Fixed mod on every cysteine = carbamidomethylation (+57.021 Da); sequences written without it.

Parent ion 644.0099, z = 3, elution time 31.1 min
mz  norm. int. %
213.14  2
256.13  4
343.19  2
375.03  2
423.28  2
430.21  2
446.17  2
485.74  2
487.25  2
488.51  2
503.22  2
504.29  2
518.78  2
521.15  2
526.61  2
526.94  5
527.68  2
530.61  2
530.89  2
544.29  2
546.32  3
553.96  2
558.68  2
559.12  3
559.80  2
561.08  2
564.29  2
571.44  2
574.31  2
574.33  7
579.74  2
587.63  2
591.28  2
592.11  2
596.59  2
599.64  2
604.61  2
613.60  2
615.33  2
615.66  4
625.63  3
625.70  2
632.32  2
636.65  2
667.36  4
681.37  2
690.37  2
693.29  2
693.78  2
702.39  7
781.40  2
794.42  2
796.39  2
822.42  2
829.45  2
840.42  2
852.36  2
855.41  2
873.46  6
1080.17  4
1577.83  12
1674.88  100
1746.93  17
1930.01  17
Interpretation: SPAPPFTTSTLQQEAARK [fairly high, 90%]
PTMs: none
Calculated monoisotopic mass: 1928.9956 Da
Error: +6.4 ppm
Explained intensity: 55%
Bond coverage: 6 of 17
From protein: DNA topoisomerase 1 (topA, A0A0H3CA12)
Protein's organism: Caulobacter vibrioides
Residues the ladder does not order: S1-P2, P5-F6, T7-Q12, E14-K18
Interpreted peaks: 256.13 = b3+; 343.19 = y6-NH3++; 574.33 = y5+; 667.36 = y12++; 702.39 = y6+; 873.46 = y16++; 1577.83 = y14+; 1674.88 = y15+; 1930.01 = parent+

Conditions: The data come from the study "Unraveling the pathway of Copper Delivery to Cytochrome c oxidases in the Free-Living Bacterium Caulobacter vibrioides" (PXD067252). The origin of the sample is Caulobacter vibrioides NA1000. The study examines how Caulobacter vibrioides delivers copper to its aa3-type and cbb3-type cytochrome c oxidases, including the roles of the FixI ATPase, the PccA chaperone, CtaG and the outer membrane receptor TccA. Label-free proteomics compared whole-cell proteomes of wild type and Cu-trafficking or oxidase mutants, and of cells grown aerobically or microaerobically in PYE medium. Conditions of this sample: strain: NA1000; material: whole cells. Enzyme: trypsin. Run on timsTOF Pro.